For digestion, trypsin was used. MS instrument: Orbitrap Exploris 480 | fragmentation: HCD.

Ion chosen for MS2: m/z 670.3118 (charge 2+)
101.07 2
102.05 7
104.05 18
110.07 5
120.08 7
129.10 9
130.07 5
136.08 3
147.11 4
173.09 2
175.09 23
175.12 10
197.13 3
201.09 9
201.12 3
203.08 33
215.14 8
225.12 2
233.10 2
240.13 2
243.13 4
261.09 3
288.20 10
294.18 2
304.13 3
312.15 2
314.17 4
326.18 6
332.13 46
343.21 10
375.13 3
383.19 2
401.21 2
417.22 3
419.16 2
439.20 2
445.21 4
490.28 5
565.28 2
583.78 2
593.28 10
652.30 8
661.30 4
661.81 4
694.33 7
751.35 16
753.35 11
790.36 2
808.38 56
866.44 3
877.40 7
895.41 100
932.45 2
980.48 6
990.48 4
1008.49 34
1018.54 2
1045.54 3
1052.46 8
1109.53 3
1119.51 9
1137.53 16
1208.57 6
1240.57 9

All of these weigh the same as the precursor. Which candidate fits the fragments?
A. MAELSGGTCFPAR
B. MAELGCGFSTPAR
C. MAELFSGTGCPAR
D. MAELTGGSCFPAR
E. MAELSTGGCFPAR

Result: A, MAELSGGTCFPAR. Matches among the b and y ions: 14 for A, 9 for B, 9 for C, 11 for D and 12 for E.

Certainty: 99%
Peak annotations: 102.05 immonium E, 104.05 immonium M, 120.08 immonium F, 173.09 internal-AE-28, 175.09 a2, 175.12 y1, 201.09 internal-AE, 201.12 internal-LS, 203.08 b2, 215.14 internal-EL-28, 225.12 internal-EL-18, 243.13 internal-EL, 304.13 a3, 314.17 internal-AEL, 326.18 y3-17, 332.13 b3, 343.21 y3, 401.21 internal-AELS, 417.22 a4, 439.20 y9-18^2+, 445.21 b4, 490.28 y4, 593.28 y5, 694.33 y6, 751.35 y7, 790.36 y8-18, 808.38 y8, 877.40 y9-18, 895.41 y9, 990.48 y10-18, 1008.49 y10, 1119.51 y11-18, 1137.53 y11, 1208.57 y12